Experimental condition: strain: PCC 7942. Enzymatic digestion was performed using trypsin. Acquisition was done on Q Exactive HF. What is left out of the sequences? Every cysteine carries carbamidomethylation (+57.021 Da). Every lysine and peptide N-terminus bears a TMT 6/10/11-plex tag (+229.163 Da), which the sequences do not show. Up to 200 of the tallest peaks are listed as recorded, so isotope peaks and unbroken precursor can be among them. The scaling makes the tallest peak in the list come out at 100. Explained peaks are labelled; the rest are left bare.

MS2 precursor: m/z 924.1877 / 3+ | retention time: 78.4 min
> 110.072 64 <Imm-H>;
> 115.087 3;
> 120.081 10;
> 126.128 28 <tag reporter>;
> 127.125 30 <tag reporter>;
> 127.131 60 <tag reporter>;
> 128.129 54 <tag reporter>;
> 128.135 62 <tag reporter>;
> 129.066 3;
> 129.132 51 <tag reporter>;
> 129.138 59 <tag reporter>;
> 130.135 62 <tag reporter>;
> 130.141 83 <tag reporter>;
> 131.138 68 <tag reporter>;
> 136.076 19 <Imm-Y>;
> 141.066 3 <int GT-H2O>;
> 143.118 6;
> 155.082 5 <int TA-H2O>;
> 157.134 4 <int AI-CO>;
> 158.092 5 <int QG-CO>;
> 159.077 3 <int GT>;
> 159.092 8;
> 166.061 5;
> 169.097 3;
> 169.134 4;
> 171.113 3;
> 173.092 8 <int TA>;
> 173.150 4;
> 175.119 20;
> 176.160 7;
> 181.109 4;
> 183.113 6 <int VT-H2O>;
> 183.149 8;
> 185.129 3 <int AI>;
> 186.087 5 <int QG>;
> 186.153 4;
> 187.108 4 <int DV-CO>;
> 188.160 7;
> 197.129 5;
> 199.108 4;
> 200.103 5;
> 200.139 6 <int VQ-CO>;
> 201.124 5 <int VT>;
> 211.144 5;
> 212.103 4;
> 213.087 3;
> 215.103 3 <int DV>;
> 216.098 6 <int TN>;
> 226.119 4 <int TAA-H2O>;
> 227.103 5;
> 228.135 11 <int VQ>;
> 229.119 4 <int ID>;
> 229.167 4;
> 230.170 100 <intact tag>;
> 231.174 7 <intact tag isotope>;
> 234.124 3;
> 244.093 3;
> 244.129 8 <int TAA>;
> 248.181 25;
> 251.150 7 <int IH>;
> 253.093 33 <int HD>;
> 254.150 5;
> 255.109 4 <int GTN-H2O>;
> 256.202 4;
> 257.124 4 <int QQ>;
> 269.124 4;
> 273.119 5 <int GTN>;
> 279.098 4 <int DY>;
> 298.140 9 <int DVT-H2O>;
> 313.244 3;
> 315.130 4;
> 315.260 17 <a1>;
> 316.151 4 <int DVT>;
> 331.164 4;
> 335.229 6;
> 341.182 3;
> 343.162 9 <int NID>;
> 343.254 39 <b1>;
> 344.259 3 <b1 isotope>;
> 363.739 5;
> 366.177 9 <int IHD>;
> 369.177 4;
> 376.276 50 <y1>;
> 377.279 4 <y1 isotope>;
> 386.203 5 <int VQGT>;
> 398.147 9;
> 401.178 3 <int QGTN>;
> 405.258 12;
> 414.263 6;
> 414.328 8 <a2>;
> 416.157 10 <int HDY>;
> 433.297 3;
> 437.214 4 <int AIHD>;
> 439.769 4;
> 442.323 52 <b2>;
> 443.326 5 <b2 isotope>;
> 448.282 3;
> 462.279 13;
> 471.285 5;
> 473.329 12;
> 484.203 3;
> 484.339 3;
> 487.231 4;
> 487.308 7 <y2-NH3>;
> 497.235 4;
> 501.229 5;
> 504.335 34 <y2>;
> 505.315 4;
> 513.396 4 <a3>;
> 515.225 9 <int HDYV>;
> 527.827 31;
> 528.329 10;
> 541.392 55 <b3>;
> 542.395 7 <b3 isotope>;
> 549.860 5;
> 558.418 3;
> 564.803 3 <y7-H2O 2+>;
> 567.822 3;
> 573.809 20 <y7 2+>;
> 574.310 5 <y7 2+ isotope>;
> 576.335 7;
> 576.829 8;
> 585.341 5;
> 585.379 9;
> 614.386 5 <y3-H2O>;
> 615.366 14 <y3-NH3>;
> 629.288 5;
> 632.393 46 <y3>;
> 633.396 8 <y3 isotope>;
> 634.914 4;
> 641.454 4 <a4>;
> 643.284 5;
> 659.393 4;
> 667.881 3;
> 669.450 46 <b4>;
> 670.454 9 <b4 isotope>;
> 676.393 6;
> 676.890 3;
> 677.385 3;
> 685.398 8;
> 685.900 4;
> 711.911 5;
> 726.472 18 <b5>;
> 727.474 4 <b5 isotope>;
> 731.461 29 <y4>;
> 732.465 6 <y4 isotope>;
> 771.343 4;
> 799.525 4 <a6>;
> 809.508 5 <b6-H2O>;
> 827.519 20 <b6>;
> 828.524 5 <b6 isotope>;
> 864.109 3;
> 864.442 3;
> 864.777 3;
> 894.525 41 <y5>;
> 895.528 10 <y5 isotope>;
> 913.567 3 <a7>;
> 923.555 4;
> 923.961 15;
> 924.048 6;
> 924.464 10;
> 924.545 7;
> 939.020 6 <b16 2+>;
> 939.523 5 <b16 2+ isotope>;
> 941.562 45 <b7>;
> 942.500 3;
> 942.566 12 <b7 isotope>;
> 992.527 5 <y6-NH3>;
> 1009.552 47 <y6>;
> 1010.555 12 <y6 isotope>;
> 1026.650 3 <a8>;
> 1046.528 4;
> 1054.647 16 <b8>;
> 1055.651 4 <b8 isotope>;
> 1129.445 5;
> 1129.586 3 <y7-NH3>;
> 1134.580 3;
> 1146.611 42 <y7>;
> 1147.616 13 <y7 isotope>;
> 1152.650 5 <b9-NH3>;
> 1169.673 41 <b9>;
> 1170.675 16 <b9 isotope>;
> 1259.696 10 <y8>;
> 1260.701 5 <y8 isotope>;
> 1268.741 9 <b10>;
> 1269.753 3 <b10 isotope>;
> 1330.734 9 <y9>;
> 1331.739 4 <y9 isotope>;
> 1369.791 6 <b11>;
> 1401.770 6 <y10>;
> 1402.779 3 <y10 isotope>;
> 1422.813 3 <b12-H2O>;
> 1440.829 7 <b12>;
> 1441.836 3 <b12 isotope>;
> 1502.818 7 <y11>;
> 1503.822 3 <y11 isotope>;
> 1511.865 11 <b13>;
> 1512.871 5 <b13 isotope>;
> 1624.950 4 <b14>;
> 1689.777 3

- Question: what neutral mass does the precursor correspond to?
  Neutral mass: 2769.541 Da; formula: (m/z − 1.00728) × 3.

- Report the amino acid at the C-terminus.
  K = lysine.

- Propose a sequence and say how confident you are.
  LVVQGTNIDVTAAIHDYVQQK, almost certain, 99%

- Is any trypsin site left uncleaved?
  Count: 0.

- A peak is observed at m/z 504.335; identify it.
  Identity of m/z 504.335: y2 - the last 2 residues (QK), charge 1+.

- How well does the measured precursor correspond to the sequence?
  Calculated m/z: 924.1883; error: -0.7 ppm.